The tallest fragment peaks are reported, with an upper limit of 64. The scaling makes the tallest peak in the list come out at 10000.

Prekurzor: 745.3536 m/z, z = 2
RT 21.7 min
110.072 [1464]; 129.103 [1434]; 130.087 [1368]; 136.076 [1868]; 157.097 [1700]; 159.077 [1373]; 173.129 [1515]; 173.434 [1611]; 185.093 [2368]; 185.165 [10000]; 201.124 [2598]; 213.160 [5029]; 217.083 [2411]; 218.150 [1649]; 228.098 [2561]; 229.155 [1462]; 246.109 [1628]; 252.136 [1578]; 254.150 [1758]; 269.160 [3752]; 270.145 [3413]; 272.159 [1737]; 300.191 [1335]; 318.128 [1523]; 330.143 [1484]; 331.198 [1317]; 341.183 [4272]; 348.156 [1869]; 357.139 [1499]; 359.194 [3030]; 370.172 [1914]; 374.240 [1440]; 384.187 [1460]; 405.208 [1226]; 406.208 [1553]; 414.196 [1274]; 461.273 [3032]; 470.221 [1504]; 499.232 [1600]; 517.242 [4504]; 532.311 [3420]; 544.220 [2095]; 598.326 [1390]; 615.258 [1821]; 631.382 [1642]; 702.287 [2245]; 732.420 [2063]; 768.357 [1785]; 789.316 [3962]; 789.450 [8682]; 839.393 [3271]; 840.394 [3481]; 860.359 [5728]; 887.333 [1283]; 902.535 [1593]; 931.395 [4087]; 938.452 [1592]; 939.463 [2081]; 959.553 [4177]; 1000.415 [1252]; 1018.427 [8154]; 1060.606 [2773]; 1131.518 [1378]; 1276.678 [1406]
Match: LSSALSAASSAC(+57.02)DHI (99%)
Modified residues: carbamidomethylation on C12; Share of listed intensity explained: 38%; Cleavages seen: 11 of 14; Observed mass: 1488.693 Da; Specificity: one end was not made by the enzyme
Ion assignments:
110.072 [1464] = immonium H; 129.103 [1434] = ?; 130.087 [1368] = ?; 136.076 [1868] = ?; 157.097 [1700] = ?; 159.077 [1373] = ?; 173.129 [1515] = a2; 173.434 [1611] = ?; 185.093 [2368] = ?; 185.165 [10000] = ?; 201.124 [2598] = b2; 213.160 [5029] = ?; 217.083 [2411] = ?; 218.150 [1649] = ?; 228.098 [2561] = internal SSA-H2O; 229.155 [1462] = ?; 246.109 [1628] = internal SSA; 252.136 [1578] = ?; 254.150 [1758] = internal SAL-H2O; 269.160 [3752] = y2; 270.145 [3413] = b3-H2O; 272.159 [1737] = internal SAL; 300.191 [1335] = ?; 318.128 [1523] = ?; 330.143 [1484] = ?; 331.198 [1317] = a4; 341.183 [4272] = b4-H2O; 348.156 [1869] = ?; 357.139 [1499] = ?; 359.194 [3030] = b4; 370.172 [1914] = ?; 374.240 [1440] = ?; 384.187 [1460] = y3; 405.208 [1226] = ?; 406.208 [1553] = ?; 414.196 [1274] = ?; 461.273 [3032] = ?; 470.221 [1504] = ?; 499.232 [1600] = ?; 517.242 [4504] = ?; 532.311 [3420] = ?; 544.220 [2095] = y4; 598.326 [1390] = ?; 615.258 [1821] = y5; 631.382 [1642] = ?; 702.287 [2245] = y6; 732.420 [2063] = ?; 768.357 [1785] = ?; 789.316 [3962] = y7; 789.450 [8682] = ?; 839.393 [3271] = ?; 840.394 [3481] = ?; 860.359 [5728] = y8; 887.333 [1283] = ?; 902.535 [1593] = ?; 931.395 [4087] = y9; 938.452 [1592] = ?; 939.463 [2081] = ?; 959.553 [4177] = ?; 1000.415 [1252] = y10-H2O; 1018.427 [8154] = y10; 1060.606 [2773] = ?; 1131.518 [1378] = y11; 1276.678 [1406] = ?

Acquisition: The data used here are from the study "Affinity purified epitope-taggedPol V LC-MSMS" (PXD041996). Source species: Arabidopsis thaliana. Experimental condition: strain: T87 cell line; material: cultured cells; genotype: stably expressing 3xFLAG-10xHis-NRPE1 and GFP; extract: anti-FLAG affinity purified Pol V complex; medium: JPL3 medium. Proteins were cut into peptides with trypsin. The spectra come from Q Exactive, and fragmentation was by HCD.